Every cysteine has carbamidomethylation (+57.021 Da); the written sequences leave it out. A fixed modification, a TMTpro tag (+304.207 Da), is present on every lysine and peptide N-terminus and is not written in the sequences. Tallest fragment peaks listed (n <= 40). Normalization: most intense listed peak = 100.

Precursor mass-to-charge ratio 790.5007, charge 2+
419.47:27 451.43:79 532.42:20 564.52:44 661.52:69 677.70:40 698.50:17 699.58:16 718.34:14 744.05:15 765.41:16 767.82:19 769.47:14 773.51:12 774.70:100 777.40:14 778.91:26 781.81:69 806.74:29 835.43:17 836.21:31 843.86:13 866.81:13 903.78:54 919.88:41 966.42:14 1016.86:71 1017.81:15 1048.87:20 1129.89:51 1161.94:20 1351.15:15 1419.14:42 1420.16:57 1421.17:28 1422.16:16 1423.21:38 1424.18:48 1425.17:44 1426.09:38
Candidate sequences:
1. NLEIELLK, almost certain
Modified residues: only the fixed ones | Elemental formula: C60[13C]14H128N12[15N]4O20 | Monoisotopic mass: 1578.9842 Da | Error: +1.7 ppm | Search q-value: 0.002 | Taxon: Homo sapiens
Labelled peaks:
- b1+, 419.47
- y1+, 451.43
- b2+, 532.42
- y2+, 564.52
- b3+, 661.52
- y3+, 677.70
- b4+, 774.70
- prec-H2O++, 781.81
- y4+, 806.74
- b5+, 903.78
- y5+, 919.88
- b6+, 1016.86
- b6+ isotope, 1017.81
- y6+, 1048.87
- b7+, 1129.89
- y7+, 1161.94

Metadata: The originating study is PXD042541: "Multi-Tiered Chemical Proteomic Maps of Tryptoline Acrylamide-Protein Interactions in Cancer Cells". In terms of species, the sample is from Homo sapiens. The sample: strain: Ramos; material: cells. The protease used was trypsin. Note that fragmentation was by CID. Fragment m/z values are accurate only to about 0.5.